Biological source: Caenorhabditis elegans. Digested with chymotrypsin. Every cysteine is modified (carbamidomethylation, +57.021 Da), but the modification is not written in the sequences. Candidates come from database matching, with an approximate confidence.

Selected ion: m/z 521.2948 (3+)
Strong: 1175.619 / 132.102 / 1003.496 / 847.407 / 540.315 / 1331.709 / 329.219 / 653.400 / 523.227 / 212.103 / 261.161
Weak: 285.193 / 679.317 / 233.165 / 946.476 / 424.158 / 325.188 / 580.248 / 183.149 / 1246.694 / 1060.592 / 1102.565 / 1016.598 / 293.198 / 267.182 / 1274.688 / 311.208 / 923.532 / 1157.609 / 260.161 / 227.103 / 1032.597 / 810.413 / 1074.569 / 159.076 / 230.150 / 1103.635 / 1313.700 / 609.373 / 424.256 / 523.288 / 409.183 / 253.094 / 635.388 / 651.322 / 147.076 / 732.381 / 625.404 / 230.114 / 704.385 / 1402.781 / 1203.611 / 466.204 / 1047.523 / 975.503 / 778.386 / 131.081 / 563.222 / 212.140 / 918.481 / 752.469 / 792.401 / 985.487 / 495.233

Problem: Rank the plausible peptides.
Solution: KTVPNIVNGHDVGVL (prob. 99%)

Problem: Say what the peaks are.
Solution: 132.102 [y1] | 212.103 [int PN] | 212.140 [b2-18] | 230.150 [b2] | 253.094 [int HD] | 311.208 [b3-18] | 325.188 [int PNI] | 329.219 [b3] | 409.183 [int GHDV] | 424.158 [int NGHD] | 424.256 [int VPNI] | 523.288 [b5-17] | 540.315 [b5] | 625.404 [a6] | 635.388 [b6-18] | 653.400 [b6] | 752.469 [b7] | 792.401 [y8-18] | 810.413 [y8] | 923.532 [b9] | 1032.597 [a10] | 1060.592 [b10] | 1157.609 [b11-18] | 1175.619 [b11] | 1246.694 [a12] | 1274.688 [b12] | 1313.700 [b13-18] | 1331.709 [b13]